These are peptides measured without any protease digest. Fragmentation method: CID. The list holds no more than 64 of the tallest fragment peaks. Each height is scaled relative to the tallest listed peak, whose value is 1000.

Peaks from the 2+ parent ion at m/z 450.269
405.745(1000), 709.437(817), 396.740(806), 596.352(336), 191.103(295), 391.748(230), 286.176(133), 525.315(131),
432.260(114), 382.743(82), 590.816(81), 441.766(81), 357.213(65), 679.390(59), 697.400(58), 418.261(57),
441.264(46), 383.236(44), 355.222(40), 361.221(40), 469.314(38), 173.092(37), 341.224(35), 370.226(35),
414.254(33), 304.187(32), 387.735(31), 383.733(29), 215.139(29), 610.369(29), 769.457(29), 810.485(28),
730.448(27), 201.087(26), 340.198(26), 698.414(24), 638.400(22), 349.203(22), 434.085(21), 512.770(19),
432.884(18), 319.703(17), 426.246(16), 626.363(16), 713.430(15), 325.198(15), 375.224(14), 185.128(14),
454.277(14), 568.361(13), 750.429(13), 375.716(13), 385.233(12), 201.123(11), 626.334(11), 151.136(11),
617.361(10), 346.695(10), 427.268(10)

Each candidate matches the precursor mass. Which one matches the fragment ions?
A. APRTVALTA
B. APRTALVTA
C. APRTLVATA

APRTVALTA, labeled A. Number of matched b and y ions: 11 for A, 8 for B and 9 for C.

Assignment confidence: 0.99
Matched peaks: [(405.75, "b8++"), (709.44, "b7+"), (396.74, "b8-H2O++"), (596.35, "b6+"), (191.10, "y2+"), (286.18, "y3-H2O+"), (525.32, "b5+"), (357.21, "y4-H2O+"), (441.26, "parent-H2O++"), (355.22, "b7++"), (173.09, "y2-H2O+"), (304.19, "y3+"), (215.14, "LT internal"), (810.49, "b8+"), (638.40, "PRTVAL internal"), (426.25, "b4+"), (713.43, "y7-H2O+"), (325.20, "b3+"), (375.22, "y4+"), (185.13, "AL internal"), (454.28, "PRTV internal"), (568.36, "a6+"), (201.12, "TV internal")]